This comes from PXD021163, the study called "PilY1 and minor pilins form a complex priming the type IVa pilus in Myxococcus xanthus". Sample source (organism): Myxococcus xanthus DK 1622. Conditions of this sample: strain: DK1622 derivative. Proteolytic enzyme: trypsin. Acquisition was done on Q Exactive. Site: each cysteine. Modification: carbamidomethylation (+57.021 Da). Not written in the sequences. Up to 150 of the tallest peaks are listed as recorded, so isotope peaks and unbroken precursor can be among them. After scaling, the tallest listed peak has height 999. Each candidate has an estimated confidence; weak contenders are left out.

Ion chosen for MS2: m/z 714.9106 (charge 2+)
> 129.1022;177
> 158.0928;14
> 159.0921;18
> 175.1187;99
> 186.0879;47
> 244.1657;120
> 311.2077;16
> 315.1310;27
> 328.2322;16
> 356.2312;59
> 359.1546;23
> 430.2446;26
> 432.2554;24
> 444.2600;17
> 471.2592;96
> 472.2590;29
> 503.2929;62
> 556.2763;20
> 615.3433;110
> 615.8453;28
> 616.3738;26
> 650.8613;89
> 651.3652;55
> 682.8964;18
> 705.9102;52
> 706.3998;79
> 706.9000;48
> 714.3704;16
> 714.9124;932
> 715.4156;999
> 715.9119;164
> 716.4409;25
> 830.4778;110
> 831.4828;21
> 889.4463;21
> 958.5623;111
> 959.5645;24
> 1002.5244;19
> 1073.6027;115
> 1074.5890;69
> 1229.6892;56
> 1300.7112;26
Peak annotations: 715.4156 precursor^2 isotope | 714.9124 precursor^2 | 715.9119 precursor^2 2nd isotope | 1073.6027 y_10 | 958.5623 y_9 | 830.4778 y_8 | 615.3433 y_12^2 | 175.1187 y_1 | 471.2592 b_5 | 650.8613 y_13^2 | 706.3998 precursor-17^2 | 503.2929 y_5 | 356.2312 b_4 | 1229.6892 y_12 | 651.3652 y_13^2 isotope | 705.9102 precursor-18^2 | 706.9000 precursor-17^2 isotope | 472.2590 b_5 isotope | 615.8453 y_12^2 isotope | 616.3738 y_6 | 1300.7112 y_13 | 959.5645 y_9 isotope | 432.2554 y_4 | 359.1546 int. DKD | 831.4828 y_8 isotope | 328.2322 a_4 | 158.0928 y_1-17
First choice: KAGVDKDVLAAVSR
Confidence: near certain
Not ruled out: none close
Molecular formula: C61H109N19O20; Calculated mass: 1427.8096 Da; Explained intensity: 85%; Bond coverage: 9 of 13; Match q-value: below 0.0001; Organism: Myxococcus xanthus; Residues whose order the peaks leave open: G3-V4, D7-V8, A11-S13